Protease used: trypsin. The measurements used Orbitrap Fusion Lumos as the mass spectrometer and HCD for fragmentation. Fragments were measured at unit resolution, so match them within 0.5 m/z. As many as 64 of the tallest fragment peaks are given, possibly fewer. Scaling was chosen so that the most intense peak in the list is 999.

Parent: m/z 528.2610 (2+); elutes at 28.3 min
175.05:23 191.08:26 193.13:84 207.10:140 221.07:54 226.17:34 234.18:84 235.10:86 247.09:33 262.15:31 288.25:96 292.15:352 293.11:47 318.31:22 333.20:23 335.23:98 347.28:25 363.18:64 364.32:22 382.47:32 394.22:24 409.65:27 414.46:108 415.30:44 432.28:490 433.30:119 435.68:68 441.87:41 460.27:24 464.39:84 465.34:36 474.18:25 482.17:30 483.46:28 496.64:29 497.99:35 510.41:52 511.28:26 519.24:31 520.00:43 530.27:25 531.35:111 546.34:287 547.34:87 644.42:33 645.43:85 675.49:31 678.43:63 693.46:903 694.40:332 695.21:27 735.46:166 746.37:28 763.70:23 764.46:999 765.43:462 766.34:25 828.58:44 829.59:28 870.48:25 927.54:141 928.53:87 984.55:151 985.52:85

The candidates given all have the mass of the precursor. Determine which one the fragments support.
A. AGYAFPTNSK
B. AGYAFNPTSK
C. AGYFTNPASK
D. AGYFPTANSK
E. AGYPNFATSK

The answer is B. b and y ions matched to peaks: 12 for A, 14 for B, 7 for C, 8 for D and 8 for E.

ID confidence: secure
Peak labels:
y2: 234.18
y3: 335.23
y4: 432.28
y5: 546.34
y6: 693.46
y6^2+: 347.28
y7: 764.46
y8: 927.54
y8^2+: 464.39
y9: 984.55
b3: 292.15
b4: 363.18
b5: 510.41
y3-NH3: 318.31
y6-H2O: 675.49
y7-H2O: 746.37
b4 isotope: 364.32
y4 isotope: 433.30
y5 isotope: 547.34
y6 isotope: 694.40
y7 isotope: 765.43
y8 isotope: 928.53
y9 isotope: 985.52